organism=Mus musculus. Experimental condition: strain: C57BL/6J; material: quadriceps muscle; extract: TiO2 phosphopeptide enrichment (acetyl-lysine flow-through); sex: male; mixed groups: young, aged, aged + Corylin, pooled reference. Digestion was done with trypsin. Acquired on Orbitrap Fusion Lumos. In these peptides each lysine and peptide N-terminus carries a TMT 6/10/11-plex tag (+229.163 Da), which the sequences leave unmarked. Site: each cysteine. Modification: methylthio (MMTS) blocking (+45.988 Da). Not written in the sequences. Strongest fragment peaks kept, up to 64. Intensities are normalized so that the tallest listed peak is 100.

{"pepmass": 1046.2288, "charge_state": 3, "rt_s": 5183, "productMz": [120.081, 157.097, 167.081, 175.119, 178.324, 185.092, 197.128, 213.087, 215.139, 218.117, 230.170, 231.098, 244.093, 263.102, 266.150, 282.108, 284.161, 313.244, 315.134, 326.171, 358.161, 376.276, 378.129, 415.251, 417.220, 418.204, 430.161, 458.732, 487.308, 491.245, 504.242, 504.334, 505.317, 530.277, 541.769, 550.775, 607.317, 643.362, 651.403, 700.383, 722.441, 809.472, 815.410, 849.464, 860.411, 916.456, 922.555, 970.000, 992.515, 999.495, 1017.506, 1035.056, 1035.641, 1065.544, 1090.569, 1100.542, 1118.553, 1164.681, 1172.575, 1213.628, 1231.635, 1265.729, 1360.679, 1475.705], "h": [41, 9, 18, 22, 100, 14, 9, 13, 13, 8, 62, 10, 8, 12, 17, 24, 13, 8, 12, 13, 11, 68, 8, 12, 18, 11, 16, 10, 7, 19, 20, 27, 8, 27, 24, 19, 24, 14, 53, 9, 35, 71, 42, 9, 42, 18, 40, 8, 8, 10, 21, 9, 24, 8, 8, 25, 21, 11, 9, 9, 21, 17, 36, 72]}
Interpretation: GQDLGDTTTLEDPSVITEILSAFQK (confidence 99%)
Modifications: only the fixed ones | Molecular formula: C132[13C]8H228N30[15N]2O48 | Calculated monoisotopic mass: 3135.6593 Da | Error: +1.7 ppm | Explained intensity: 66% | Protein match: Acetyl-coenzyme A synthetase 2-like, mitochondrial (Acss1, Q99NB1) | Protein positions: 649-673 | Taxon: Mus musculus | Measured neutral mass: 3135.665 Da | Order taken from the database: G1-Q2, P13-I16
Interpreted peaks: 1475.705 (b12), 809.472 (y5), 376.276 (y1), 230.170 (cleaved tag), 651.403 (y3), 815.410 (b6), 120.081 (immonium F), 922.555 (y6), 1360.679 (b11), 722.441 (y4), 530.277 (b3), 504.334 (y2), 1100.542 (b9-18), 1035.641 (y7), 1017.506 (b8), 1231.635 (b10), 1118.553 (b9), 916.456 (b7), 167.081 (PS-18 internal), 1265.729 (y9), 266.150 (PSV-18 internal), 643.362 (b4), 185.092 (PS internal), 213.087 (DP internal), 215.139 (TL internal), 284.161 (PSV internal), 415.251 (b2), 358.161 (LED internal), 1164.681 (y8), 231.098 (TE internal), 999.495 (b8-18), 157.097 (PS-28 internal), 1213.628 (b10-18), 700.383 (b5), 197.128 (TL-18 internal), 244.093 (QD internal), 487.308 (y2-17)